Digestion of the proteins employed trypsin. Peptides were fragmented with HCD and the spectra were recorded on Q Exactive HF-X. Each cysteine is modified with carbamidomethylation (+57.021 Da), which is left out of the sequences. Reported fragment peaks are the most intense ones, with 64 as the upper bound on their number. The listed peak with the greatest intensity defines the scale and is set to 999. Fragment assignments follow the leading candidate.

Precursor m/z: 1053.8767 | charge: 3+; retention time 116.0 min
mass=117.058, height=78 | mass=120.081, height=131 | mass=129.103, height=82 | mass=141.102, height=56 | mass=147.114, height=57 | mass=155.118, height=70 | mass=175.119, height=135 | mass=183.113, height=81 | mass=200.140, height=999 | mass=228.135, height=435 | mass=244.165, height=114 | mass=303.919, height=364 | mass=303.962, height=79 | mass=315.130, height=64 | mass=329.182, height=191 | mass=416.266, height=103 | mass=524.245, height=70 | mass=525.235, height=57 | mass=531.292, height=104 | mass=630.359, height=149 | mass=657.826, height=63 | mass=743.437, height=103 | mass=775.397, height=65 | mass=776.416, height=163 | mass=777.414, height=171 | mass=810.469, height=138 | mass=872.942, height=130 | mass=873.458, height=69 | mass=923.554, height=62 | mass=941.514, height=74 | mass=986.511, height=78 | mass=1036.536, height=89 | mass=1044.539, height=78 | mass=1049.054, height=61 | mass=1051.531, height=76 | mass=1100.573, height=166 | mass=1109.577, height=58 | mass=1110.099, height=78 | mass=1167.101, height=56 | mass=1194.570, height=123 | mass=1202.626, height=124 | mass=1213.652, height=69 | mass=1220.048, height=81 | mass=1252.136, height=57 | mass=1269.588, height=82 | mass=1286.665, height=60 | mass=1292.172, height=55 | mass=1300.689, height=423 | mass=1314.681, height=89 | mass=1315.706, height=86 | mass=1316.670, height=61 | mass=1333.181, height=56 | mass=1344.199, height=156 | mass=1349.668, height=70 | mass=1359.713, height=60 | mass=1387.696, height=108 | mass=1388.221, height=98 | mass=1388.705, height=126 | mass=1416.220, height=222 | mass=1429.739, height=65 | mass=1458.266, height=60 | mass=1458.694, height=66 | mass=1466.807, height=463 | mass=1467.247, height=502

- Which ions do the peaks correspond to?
  * 175.119 = y1 +R
* 416.266 = y3 +LQ
* 531.292 = y4 +D
* 630.359 = y5 +V
* 743.437 = y6 +I
* 986.511 = y8 +NE
* 1100.573 = y9 +N
* 1213.652 = y10 +L
* 1314.681 = y11 +T
* 1429.739 = y12 +D
* 1109.577 = y19 2+
* 1167.101 = y20 2+ +D
* 1202.626 = y21 2+ +A
* 1252.136 = y22 2+ +V
* 1300.689 = y23 2+ +P
* 1344.199 = y24 2+ +S
* 1387.696 = y25 2+ +S
* 1416.220 = y26 2+ +G
* 228.135 = b2 +NI
* 329.182 = b3 +T
* 1292.172 = y23-NH3 2+
* 200.140 = a2
* 120.081 = imm. F

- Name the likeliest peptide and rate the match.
  NITGSSPVADFSAIKELDTLNNEIVDLQR
Confidence: 0.99
Other contenders: nothing close

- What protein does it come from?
  Epidermal growth factor receptor substrate 15 (Eps15, P42567), residues 319 to 347.

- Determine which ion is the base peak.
  m/z 200.140 is assigned as a2, that is, the first 2 residues (NI), charge 1+, minus CO.

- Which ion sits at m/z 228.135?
  m/z 228.135 is labelled b2, which refers to the first 2 residues (NI), charge 1+.

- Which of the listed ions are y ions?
  y1, y3, y4, y5, y6, y8, y9, y10, y11, y12, y19, y20, y21, y22, y23, y24, y25 and y26.